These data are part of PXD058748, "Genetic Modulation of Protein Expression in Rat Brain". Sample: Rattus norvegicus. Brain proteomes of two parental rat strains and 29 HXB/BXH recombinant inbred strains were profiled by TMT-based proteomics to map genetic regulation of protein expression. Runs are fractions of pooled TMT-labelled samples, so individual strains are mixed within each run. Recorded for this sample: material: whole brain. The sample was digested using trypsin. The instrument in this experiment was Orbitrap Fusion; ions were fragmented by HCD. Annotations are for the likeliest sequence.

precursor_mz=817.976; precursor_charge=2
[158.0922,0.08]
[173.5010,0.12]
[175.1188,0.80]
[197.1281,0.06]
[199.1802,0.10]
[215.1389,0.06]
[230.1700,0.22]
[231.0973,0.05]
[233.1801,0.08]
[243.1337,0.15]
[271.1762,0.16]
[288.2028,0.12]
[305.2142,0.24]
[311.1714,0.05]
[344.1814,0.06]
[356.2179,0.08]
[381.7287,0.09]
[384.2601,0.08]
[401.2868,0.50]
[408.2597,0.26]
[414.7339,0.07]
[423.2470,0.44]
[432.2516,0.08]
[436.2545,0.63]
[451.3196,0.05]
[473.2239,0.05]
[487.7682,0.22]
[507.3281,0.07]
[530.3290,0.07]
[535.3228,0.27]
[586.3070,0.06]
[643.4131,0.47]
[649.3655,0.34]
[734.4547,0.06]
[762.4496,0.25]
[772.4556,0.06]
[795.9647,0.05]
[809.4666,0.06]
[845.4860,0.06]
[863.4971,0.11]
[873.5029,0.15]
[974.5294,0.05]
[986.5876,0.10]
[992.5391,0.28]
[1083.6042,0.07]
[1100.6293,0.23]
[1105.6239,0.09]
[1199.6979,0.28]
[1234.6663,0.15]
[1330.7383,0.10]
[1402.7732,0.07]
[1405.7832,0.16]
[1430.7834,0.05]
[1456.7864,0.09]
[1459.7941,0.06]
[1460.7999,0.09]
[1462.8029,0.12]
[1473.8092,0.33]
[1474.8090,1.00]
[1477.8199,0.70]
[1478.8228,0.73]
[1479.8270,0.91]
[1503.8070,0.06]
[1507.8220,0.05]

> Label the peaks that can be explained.
158.0922 y_1-NH3, 175.1188 y_1, 197.1281 int(LT-H2O), 215.1389 int(LT), 231.0973 int(TE), 243.1337 int(EL), 271.1762 y_2-NH3, 288.2028 y_2, 305.2142 tag ion, 344.1814 int(LTE), 356.2179 int(LEL), 384.2601 y_3-NH3, 401.2868 y_3, 408.2597 a_1, 436.2545 b_1, 473.2239 int(TELE), 507.3281 a_2, 530.3290 y_4, 535.3228 b_2, 643.4131 y_5, 649.3655 b_3, 734.4547 a_4, 762.4496 b_4, 772.4556 y_6, 809.4666 precursor-NH3++, 845.4860 b_5-H2O, 863.4971 b_5, 873.5029 y_7, 974.5294 b_6-H2O, 986.5876 y_8, 992.5391 b_6, 1083.6042 y_9-NH3, 1100.6293 y_9, 1105.6239 b_7, 1199.6979 y_10, 1234.6663 b_8

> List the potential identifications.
{"(tmtpro)-MVNLTELELIR": "very high, 99%"}

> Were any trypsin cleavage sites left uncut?
Count: 0.